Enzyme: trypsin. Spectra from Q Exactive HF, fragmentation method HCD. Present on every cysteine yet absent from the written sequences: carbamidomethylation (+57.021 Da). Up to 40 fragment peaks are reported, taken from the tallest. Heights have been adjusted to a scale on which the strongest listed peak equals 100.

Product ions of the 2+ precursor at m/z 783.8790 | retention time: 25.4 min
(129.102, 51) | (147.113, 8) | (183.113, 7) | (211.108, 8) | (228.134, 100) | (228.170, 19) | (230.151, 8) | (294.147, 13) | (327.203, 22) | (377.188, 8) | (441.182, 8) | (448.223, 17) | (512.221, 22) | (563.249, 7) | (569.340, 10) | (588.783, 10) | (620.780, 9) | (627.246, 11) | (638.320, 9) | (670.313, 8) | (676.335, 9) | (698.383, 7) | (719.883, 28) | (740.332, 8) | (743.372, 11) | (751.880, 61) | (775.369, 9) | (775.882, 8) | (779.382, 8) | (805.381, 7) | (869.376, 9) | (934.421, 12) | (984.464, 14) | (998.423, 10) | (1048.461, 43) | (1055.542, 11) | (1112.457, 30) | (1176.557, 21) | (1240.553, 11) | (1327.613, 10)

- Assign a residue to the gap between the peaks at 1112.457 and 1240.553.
  Observed 128.096, residue mass 128.095, matched to lysine (K).

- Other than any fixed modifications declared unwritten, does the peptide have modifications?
  Yes; oxidation on M11 and oxidation on M12.

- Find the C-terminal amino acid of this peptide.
  Residue: lysine (K).

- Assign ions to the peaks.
  b2 228.134 | parent-CH4SO++ 751.880 | y1-H2O 129.102 | y9-CH4SO 1048.461 | y9 1112.457 | y4 512.221 | b3 327.203 | y10-CH4SO 1176.557 | internal-VK 228.170 | y4-CH4SO 448.223 | y2 294.147 | y8-CH4SO 934.421 | y5 627.246 | y10 1240.553 | b9 1055.542 | b5 569.340 | y10-CH4SO++ 588.783 | y8 998.423 | y7 869.376 | y6-CH4SO 676.335 | y11-CH4SO++ 638.320 | y10++ 620.780 | parent-NH3++ 775.369 | y3-CH4SO 377.188 | y2-CH4SO 230.151 | y1 147.113 | b2-NH3 211.108 | y3 441.182 | y6 740.332 | y11++ 670.313 | y7-CH4SO 805.381 | y5-CH4SO 563.249 | b6 698.383

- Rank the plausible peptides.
  LNVKNEELDAM(ox)M(ox)K (prob. 99%)

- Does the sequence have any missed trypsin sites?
  Yes; the enzyme missed 1, after K4.